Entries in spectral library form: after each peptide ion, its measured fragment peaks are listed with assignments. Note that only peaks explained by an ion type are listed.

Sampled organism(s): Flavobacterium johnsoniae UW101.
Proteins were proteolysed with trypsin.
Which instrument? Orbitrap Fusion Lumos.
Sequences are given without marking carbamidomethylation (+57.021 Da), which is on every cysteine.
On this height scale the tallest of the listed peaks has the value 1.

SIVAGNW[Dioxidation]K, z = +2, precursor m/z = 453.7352
129.101(0.060) = y1-18
130.085(0.016) = y1-17
143.117(0.059) = internal VA-28
147.112(0.021) = y1
171.112(0.034) = internal VA
172.071(0.021) = internal GN
173.128(1.000) = a2
201.122(0.319) = b2
243.107(0.030) = internal AGN
300.190(0.046) = b3
333.118(0.017) = internal NW[Dioxidation]
342.175(0.022) = internal VAGN
347.168(0.013) = y2-18
348.154(0.115) = y2-17
365.180(0.087) = y2
390.139(0.024) = internal GNW[Dioxidation]
461.175(0.037) = internal AGNW[Dioxidation]
462.195(0.025) = y3-17
479.223(0.051) = y3
519.217(0.031) = y4-17
536.244(0.321) = y4
590.254(0.022) = y5-17
607.280(0.429) = y5
689.326(0.011) = y6-17
706.347(0.383) = y6
Match confidence: 90%

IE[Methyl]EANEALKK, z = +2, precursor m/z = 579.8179
129.101(0.120) = y1-18
130.085(0.034) = y1-17
147.112(0.077) = y1
229.154(0.928) = a2
242.185(0.035) = internal LK
244.092(0.030) = internal NE
245.112(0.029) = internal E[Methyl]E-28
255.096(0.032) = internal E[Methyl]E-18
257.148(0.400) = b2
257.196(0.022) = y2-18
273.107(0.056) = internal E[Methyl]E
275.206(0.124) = y2
297.118(0.022) = internal EAN-18
315.129(0.089) = internal EAN
326.134(0.012) = internal E[Methyl]EA-18
344.144(0.025) = internal E[Methyl]EA
386.165(0.034) = internal ANEA
386.191(0.063) = b3
388.290(0.073) = y3
428.212(0.023) = internal NEAL
442.743(0.034) = y8-18^2
444.171(0.023) = internal EANE
451.749(0.024) = y8^2
457.228(0.015) = b4
459.327(0.087) = y4
514.273(0.182) = y9-18^2
523.278(0.120) = y9^2
588.369(0.049) = y5
685.385(0.015) = y6-17
700.310(0.012) = b6
702.411(0.143) = y6
754.324(0.025) = b7-17
771.348(0.026) = b7
773.448(0.349) = y7
884.479(0.124) = y8-18
902.490(1.000) = y8
1027.536(0.017) = y9-18
1028.528(0.029) = y9-17
1045.547(0.352) = y9
Match confidence: 90%

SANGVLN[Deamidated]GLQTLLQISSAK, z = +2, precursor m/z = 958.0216
159.075(0.237) = b2
172.070(0.384) = internal NG
212.102(0.118) = internal QT-18
218.149(0.211) = y2
230.112(0.110) = internal QT
242.149(0.315) = internal LQ
255.107(0.107) = b3-18
271.138(0.566) = internal NGV
273.118(0.152) = b3
286.138(0.222) = internal LN[Deamidated]G
305.181(0.367) = y3
312.129(0.397) = b4-18
313.113(0.172) = b4-17
330.139(0.968) = b4
355.232(0.173) = internal LLQ
392.212(1.000) = y4
401.212(0.516) = a5
411.196(0.224) = b5-18
412.181(0.328) = b5-17
429.207(0.184) = b5
456.280(0.223) = internal LQTL
505.296(0.668) = y5
615.343(0.114) = y6-18
616.328(0.301) = y6-17
633.354(0.736) = y6
746.437(0.711) = y7
859.520(0.362) = y8
960.566(0.685) = y9
1070.611(0.117) = y10-18
1071.600(0.260) = y10-17
1088.624(0.501) = y10
1201.708(0.141) = y11
1258.728(0.527) = y12
1356.737(0.124) = y13-17
1373.753(0.533) = y13
1486.836(0.609) = y14
Match confidence: 99%